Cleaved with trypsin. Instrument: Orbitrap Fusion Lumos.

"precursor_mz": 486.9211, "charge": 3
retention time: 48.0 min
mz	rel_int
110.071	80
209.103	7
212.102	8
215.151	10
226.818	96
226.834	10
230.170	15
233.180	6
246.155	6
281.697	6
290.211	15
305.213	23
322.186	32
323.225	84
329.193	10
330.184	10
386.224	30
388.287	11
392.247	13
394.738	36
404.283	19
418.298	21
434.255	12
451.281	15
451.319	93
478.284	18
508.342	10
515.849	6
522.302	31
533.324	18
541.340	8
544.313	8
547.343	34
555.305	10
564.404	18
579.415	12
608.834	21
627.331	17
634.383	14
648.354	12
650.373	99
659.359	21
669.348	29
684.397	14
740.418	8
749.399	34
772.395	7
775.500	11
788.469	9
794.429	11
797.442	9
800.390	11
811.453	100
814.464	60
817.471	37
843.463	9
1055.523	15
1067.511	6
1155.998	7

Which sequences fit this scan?
1. (tmtpro)-SYNMHYLAR | 0.99

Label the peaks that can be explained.
H immonium at 110.071; y4 at 522.302; b3 at 669.348; intact tag at 305.213; y5 at 659.359; b1 at 392.247; b4 at 800.390; y5^2+ at 330.184; b2 at 555.305; a4 at 772.395; y8 at 1067.511; y2 at 246.155

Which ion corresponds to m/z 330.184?
You are looking at y5^2+ at m/z 330.184, which corresponds to the last 5 residues (HYLAR), charge 2+.